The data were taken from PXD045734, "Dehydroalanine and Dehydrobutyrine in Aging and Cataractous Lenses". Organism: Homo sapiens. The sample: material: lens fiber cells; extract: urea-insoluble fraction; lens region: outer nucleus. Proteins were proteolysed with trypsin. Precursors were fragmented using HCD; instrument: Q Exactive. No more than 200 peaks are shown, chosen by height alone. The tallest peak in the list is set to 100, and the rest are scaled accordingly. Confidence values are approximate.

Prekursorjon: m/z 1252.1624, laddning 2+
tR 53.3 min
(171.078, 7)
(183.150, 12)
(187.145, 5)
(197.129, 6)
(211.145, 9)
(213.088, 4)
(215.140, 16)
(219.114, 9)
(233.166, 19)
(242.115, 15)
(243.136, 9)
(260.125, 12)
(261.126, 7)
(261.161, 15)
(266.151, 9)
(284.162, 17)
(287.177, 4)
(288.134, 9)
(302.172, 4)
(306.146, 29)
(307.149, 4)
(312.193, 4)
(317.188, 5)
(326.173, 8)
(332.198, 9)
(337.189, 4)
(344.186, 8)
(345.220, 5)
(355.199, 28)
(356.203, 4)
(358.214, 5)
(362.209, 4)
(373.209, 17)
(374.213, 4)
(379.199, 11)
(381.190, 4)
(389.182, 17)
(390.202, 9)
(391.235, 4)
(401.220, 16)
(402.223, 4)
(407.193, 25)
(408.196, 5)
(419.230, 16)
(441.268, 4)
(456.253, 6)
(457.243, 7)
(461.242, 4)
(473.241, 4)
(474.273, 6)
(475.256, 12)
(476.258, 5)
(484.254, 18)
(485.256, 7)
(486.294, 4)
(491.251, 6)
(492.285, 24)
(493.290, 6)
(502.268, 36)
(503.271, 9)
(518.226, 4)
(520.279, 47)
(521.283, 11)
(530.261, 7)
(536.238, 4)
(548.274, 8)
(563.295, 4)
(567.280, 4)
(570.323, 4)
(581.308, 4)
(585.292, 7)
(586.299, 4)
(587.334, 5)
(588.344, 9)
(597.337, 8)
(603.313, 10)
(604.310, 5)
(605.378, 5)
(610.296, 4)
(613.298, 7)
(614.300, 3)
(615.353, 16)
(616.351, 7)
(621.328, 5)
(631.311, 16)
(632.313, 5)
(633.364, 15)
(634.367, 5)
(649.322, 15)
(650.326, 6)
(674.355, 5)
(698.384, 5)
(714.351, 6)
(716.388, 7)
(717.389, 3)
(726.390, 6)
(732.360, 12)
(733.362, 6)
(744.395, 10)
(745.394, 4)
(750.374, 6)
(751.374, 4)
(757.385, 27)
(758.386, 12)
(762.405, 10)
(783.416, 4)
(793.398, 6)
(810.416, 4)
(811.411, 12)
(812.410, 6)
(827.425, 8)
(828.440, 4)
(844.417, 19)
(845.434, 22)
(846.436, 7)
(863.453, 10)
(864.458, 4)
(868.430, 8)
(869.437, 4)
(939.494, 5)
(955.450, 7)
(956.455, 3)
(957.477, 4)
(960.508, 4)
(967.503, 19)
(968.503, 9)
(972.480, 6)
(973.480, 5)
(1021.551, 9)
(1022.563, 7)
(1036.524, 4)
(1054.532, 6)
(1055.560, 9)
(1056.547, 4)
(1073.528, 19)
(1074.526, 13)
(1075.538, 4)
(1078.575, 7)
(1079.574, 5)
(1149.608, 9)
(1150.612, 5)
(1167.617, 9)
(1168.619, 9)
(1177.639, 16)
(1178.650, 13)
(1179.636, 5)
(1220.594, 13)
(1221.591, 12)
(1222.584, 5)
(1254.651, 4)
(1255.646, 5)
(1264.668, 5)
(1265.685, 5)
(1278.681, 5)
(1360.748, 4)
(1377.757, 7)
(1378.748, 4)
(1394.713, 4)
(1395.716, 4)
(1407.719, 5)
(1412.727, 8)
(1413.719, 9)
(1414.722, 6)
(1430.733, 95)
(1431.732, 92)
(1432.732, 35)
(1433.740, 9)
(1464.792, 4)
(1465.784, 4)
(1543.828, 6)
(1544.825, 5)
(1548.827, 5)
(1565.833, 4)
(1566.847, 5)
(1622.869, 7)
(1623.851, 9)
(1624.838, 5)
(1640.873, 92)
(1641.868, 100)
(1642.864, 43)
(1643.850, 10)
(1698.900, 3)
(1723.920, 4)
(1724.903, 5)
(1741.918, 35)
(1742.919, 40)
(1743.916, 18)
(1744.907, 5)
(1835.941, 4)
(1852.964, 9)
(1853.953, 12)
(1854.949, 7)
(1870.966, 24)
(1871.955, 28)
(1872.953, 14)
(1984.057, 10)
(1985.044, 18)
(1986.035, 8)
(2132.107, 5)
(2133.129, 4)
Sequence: LTSAFIETPIPLFTQSHGVSLSTG - 0.99
Molecular formula: C114H179N27O36 | Monoisotopic mass: 2502.3006 Da | Precursor mass error: +3.9 ppm | Bonds covered: 14 of 23 | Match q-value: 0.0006 | Taxon: Homo sapiens | Measured neutral mass: 2502.310 Da | Specificity: one end was not made by the enzyme
Annotation:
183.15  int. PI-28
187.15  a2
197.13  b2-18
211.15  int. PI
215.14  b2
219.11  int. AF
233.17  int. FI-28
242.12  int. TSA-18
243.14  int. IE
260.13  int. TSA
261.16  int. FI
284.16  b3-18
288.13  int. SAF-18
302.17  b3
306.15  int. SAF
307.15  int. SAF M+1
312.19  int. TPI
332.20  int. AFI
355.20  b4-18
356.20  b4-18 M+1
358.21  int. PLF
362.21  int. LFT
373.21  b4
374.21  b4 M+1
381.19  int. SHGV
390.20  int. FIE
407.19  int. TSAF
408.20  int. TSAF M+1
419.23  int. SAFI
461.24  int. AFIE
491.25  int. FIET
492.29  a5
493.29  a5 M+1
502.27  b5-18
503.27  b5-18 M+1
520.28  b5
521.28  b5 M+1
615.35  b6-18
616.35  b6-18 M+1
633.36  b6
634.37  b6 M+1
674.36  int. PLFTQS
744.40  b7-18
745.39  b7-18 M+1
757.39  y8
758.39  y8 M+1
762.41  b7
844.42  y9
845.43  b8-18
846.44  b8-18 M+1
863.45  b8
864.46  b8 M+1
955.45  y10-17
956.46  y10-17 M+1
960.51  b9
972.48  y10
973.48  y10 M+1
1055.56  b20-17^2
1073.53  y11
1074.53  y11 M+1
1075.54  y11 M+2
1220.59  y12
1221.59  y12 M+1
1222.58  y12 M+2
1412.73  y14-18
1413.72  y14-17
1414.72  y14-17 M+1
1430.73  y14
1431.73  y14 M+1
1432.73  y14 M+2
1433.74  y14 M+3
1543.83  y15
1544.83  y15 M+1
1622.87  y16-18
1623.85  y16-17
1640.87  y16
1641.87  y16 M+1
1642.86  y16 M+2
1723.92  y17-18
1724.90  y17-17
1741.92  y17
1742.92  y17 M+1
1743.92  y17 M+2
1744.91  y17 M+3
1852.96  y18-18
1853.95  y18-17
1854.95  y18-17 M+1
1870.97  y18
1871.96  y18 M+1
1872.95  y18 M+2
1984.06  y19
1985.04  y19 M+1
1986.04  y19 M+2